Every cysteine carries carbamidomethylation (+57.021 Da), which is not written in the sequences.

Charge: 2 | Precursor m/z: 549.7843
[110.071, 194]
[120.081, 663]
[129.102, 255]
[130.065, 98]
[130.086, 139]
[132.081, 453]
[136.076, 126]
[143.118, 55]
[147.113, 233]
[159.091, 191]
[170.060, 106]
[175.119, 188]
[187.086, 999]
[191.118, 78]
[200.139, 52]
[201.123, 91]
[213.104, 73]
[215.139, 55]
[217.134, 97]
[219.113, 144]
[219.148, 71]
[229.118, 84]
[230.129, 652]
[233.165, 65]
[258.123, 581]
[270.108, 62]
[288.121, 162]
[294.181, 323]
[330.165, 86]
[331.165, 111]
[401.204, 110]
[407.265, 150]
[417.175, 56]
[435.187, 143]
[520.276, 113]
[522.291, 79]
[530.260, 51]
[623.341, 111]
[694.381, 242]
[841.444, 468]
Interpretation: AWFATDLFK
How sure: 0.99
Mods: none
Molecular formula: C55H75N11O13
Monoisotopic mass: 1097.5546 Da
Precursor error: -0.5 ppm
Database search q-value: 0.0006
Measured neutral mass: 1097.554 Da
Peak labels:
  120.081 imm. F
  129.102 y1-18
  130.086 y1-17
  147.113 y1
  159.091 imm. W
  191.118 FA-28 internal
  201.123 DL-28 internal
  219.113 FA internal
  229.118 DL internal
  230.129 a2
  258.123 b2
  270.108 ATD-18 internal
  288.121 ATD internal
  294.181 y2
  330.165 TDL internal
  401.204 ATDL internal
  407.265 y3
  435.187 FATD internal
  522.291 y4
  623.341 y5
  694.381 y6
  841.444 y7

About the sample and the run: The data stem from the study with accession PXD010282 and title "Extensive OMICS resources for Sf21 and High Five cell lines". Species listed for the study: Spodoptera frugiperda and Trichoplusia ni. Experimental condition: strain: Sf21; material: cells; extract: tryptic peptides, high pH reversed-phase prefractionated; method: MaxQuant Andromeda peak list, HCD FTMS. Digested with trypsin. Note that fragments of known charge are reported as if singly charged.